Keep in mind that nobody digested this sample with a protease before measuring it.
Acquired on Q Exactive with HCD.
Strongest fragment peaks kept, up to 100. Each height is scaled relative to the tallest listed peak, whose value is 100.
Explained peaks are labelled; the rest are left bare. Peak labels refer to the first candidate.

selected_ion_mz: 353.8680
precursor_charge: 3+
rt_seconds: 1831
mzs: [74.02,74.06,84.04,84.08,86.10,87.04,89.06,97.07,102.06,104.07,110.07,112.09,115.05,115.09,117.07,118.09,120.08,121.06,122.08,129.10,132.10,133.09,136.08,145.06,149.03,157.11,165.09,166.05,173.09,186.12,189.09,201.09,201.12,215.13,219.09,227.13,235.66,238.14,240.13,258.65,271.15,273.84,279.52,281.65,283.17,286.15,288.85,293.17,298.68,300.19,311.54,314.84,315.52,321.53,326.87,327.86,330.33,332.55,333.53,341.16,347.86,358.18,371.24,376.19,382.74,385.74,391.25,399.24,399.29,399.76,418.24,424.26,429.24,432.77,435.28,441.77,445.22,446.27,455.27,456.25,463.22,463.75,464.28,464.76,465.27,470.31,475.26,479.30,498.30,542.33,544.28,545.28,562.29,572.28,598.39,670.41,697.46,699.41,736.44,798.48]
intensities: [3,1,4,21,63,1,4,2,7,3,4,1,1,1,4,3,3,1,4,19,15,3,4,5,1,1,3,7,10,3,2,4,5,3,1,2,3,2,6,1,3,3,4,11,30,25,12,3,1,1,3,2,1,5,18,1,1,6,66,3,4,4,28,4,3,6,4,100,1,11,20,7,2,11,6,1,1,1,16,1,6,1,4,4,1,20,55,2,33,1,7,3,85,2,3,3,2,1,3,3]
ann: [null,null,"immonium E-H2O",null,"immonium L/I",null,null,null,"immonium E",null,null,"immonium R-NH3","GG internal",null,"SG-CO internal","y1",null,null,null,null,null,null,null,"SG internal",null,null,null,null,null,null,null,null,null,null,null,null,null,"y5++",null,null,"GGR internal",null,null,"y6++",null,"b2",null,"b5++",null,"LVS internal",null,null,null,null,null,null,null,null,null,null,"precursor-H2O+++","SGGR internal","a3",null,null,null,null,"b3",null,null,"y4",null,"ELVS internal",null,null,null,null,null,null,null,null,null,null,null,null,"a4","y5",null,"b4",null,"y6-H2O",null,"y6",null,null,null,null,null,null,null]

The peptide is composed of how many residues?
Residues: 10.

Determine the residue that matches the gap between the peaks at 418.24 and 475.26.
gap=57.02; residue=glycine (G); residue mass=57.02

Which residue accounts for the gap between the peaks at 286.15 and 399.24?
The step is 113.09; leucine or isoleucine (L/I) has residue mass 113.08 and matches it.

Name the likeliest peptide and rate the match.
1) RELVSGGRSV [very strong]